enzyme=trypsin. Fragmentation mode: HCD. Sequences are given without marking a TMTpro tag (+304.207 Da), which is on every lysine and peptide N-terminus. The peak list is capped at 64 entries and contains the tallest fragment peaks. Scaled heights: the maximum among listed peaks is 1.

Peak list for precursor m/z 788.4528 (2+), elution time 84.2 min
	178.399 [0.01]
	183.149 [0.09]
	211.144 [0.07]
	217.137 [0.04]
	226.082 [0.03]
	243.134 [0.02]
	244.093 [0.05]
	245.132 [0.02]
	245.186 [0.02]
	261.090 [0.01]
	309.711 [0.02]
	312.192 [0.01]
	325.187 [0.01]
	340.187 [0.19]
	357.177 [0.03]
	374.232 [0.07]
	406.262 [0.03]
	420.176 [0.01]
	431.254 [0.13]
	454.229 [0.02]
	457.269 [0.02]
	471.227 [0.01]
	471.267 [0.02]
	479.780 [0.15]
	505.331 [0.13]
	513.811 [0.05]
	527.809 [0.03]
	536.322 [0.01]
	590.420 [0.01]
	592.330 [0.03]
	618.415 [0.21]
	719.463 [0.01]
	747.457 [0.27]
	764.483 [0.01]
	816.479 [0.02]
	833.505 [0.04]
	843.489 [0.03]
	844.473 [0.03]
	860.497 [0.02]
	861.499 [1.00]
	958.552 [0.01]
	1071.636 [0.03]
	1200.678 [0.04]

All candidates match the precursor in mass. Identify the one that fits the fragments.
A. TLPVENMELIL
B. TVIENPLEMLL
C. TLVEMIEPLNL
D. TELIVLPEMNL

TVIENPLEMLL, option B.

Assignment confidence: 99%
Peak labels: 183.149 is int(PL-CO); 211.144 is int(PL); 217.137 is int(ML-CO); 226.082 is int(EN-H2O); 243.134 is int(IE); 244.093 is int(EN); 245.132 is int(ML); 245.186 is y2; 261.090 is int(EM); 325.187 is int(NPL); 340.187 is int(PLE); 357.177 is int(IEN); 406.262 is b1; 454.229 is int(IENP); 471.227 is int(PLEM); 505.331 is b2; 590.420 is a3; 618.415 is b3; 719.463 is a4; 747.457 is b4; 833.505 is a5; 843.489 is b5-H2O; 844.473 is b5-NH3; 861.499 is b5; 958.552 is b6; 1071.636 is b7; 1200.678 is b8